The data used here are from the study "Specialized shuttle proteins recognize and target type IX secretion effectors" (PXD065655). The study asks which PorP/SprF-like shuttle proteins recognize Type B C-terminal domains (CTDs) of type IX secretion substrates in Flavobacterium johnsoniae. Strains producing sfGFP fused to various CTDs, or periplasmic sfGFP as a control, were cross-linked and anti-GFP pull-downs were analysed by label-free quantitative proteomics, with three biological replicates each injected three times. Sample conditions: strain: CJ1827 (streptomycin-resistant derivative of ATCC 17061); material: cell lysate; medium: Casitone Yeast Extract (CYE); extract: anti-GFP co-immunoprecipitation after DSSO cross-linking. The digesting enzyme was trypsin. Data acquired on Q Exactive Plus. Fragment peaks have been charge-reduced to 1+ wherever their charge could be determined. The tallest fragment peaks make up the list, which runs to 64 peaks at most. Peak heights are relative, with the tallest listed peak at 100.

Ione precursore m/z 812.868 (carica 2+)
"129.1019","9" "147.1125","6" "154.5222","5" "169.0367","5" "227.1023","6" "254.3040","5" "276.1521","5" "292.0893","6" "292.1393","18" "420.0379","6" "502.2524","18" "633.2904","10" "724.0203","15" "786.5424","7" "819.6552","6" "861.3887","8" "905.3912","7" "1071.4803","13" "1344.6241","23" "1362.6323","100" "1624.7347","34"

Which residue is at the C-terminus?
That is lysine (K).

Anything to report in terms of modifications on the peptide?
Yes, modified as follows: carbamidomethylation on H4.

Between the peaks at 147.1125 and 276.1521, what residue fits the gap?
Peak-to-peak difference 129.0396; matches glutamate (E), residue mass 129.0426.

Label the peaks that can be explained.
- y1 +K, 147.11
- y2 +E, 276.15
- y4 +PE, 502.25
- y9, 1071.48
- y10 2+ +H[Carbamidomethyl], 633.29
- y11 +P, 1362.63
- b7, 905.39
- y1-H2O, 129.10
- y11-H2O, 1344.62
- prec, 1624.73
- int(PE), 227.10
- int(PH[Carbamidomethyl]), 292.14

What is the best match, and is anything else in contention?
FDPH[Carbamidomethyl]TSYFAPEEK
Confidence in the match: probable, 85%

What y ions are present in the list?
y1, y2, y4, y9, y10 and y11.

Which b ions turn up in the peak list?
b7.